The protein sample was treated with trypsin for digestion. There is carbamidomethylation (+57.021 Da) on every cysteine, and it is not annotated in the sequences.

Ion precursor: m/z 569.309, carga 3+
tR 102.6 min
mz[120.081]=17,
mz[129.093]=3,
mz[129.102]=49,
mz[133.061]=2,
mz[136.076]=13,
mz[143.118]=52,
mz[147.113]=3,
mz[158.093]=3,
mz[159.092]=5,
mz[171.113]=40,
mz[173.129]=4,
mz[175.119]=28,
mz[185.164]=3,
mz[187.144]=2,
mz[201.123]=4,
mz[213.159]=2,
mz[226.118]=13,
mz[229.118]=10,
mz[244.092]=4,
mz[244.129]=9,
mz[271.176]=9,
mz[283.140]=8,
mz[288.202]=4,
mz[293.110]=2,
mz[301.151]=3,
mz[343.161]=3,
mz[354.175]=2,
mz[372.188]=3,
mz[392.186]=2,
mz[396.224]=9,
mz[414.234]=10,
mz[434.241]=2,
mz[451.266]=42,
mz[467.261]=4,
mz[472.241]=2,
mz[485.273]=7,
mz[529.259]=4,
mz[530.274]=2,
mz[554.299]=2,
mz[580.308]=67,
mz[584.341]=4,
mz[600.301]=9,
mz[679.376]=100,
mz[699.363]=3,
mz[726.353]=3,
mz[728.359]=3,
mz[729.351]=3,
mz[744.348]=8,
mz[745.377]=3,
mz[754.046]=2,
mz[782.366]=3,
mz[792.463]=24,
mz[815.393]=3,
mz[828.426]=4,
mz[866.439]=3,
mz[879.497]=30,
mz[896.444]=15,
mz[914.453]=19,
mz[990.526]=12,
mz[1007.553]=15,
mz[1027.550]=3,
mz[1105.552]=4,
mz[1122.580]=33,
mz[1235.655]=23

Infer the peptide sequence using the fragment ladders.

The precursor m/z of 569.309 at charge 3+ translates to a neutral mass of 1704.905 Da.

Take water plus a proton (19.018) as the start and read the y series from the C-terminus:
y1 175.119: +156.101 = R
y2 288.202: +113.083 = L/I
y3 451.266: +163.064 = Y
y4 580.308: +129.042 = E
y5 679.376: +99.068 = V
y6 792.463: +113.087 = L/I
y7 879.497: +87.034 = S
y8 1007.553: +128.056 = Q
y9 1122.580: +115.027 = D
y10 1235.655: +113.075 = L/I
Gap from the last y ion to MH+: 470.26 = an unread stretch

Start at 1.007 (a proton) and follow the b series from the N-terminus:
b2 171.113: +170.106 = maybe A + V, or G + L/I; order not shown
b4 343.161: +172.048 = maybe D + G; order not shown
b6 584.341: +241.180 = maybe K + L/I; order not shown
b7 699.363: +115.022 = D
b9 914.453: +215.090 = maybe N + T, or Q + S; order not shown
b10 1027.550: +113.097 = L/I

The complement of y 1235.655 lies 128.10 from b 343.161: K

Result: (170.106 Da)(172.048 Da)KLDQSLVEYLR, incomplete where a mass is shown. Mass does not tell L from I, so L stands for either.

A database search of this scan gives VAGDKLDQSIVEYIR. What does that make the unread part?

Gap 170.106 -> VA (170.106)
Gap 172.048 -> GD (172.048)
The whole peptide comes to 1704.905 Da, against 1704.905 measured.

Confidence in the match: very strong
Ions assigned:
- 136.076: imm Y
- 143.118: a2
- 158.093: y1-NH3
- 171.113: b2
- 173.129: int(SI-CO)
- 175.119: y1
- 185.164: int(IV-CO)
- 201.123: int(SI)
- 213.159: int(IV)
- 229.118: int(LD)
- 244.092: int(DQ)
- 244.129: int(DK)
- 271.176: y2-NH3
- 288.202: y2
- 301.151: int(GDK)
- 343.161: b4
- 372.188: int(AGDK)
- 414.234: int(GDKL)
- 434.241: y3-NH3
- 451.266: y3
- 472.241: int(DKLD)
- 485.273: int(KLDQ)
- 580.308: y4
- 584.341: b6
- 679.376: y5
- 699.363: b7
- 792.463: y6
- 879.497: y7
- 896.444: b9-H2O
- 914.453: b9
- 990.526: y8-NH3
- 1007.553: y8
- 1027.550: b10
- 1105.552: y9-NH3
- 1122.580: y9
- 1235.655: y10